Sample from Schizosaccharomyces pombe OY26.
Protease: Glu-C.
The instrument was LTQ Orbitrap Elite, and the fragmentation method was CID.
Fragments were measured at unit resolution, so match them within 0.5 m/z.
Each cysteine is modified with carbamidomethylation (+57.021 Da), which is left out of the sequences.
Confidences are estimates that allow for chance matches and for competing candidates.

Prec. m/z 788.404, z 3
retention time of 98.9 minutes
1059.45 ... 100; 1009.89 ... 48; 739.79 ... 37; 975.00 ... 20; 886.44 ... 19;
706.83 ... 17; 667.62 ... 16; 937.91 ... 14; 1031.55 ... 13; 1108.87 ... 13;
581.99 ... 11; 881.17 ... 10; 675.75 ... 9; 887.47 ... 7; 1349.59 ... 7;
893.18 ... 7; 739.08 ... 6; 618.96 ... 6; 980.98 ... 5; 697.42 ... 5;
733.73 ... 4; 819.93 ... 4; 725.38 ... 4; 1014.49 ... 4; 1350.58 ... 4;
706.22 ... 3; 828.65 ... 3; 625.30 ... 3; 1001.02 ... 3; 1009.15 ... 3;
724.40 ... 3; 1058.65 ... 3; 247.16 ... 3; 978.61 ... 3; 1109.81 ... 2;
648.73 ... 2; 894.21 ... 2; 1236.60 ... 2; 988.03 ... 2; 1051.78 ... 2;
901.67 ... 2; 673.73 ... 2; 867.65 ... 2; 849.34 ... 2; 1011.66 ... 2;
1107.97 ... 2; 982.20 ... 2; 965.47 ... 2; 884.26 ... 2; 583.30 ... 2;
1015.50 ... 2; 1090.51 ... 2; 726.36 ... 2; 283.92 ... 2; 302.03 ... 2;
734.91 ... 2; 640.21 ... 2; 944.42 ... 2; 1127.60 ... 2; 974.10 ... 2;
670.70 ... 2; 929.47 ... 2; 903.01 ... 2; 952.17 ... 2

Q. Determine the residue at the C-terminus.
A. Glutamate (E).

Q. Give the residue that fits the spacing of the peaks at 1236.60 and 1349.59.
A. A gap of 112.99 fits leucine or isoleucine (L/I), residue mass 113.08.

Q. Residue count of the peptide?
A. It has 22 residues.

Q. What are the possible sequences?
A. MQKPFEDAAFALKPGEISGVVE
Reliability: 0.99
Runners-up: nothing close

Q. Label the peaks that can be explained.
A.
y2+ 247.16
b16-H2O+++ or b16-NH3+++ 581.99
b11++ 618.96
b19-H2O+++ or b19-NH3+++ 667.62
b12++ 675.75
b20+++ 706.83
b13++ 739.79
b16++ 881.17
y9+ 886.44
y9+ 13C 887.47
b17++ 937.91
b18++ 980.98
b19++ 1009.89
y10+ 1014.49
y10+ 13C 1015.50
b20++ 1059.45
b21++ 1108.87
y11+ 1127.60
b11+ 1236.60
b12+ 1349.59
b12+ 13C 1350.58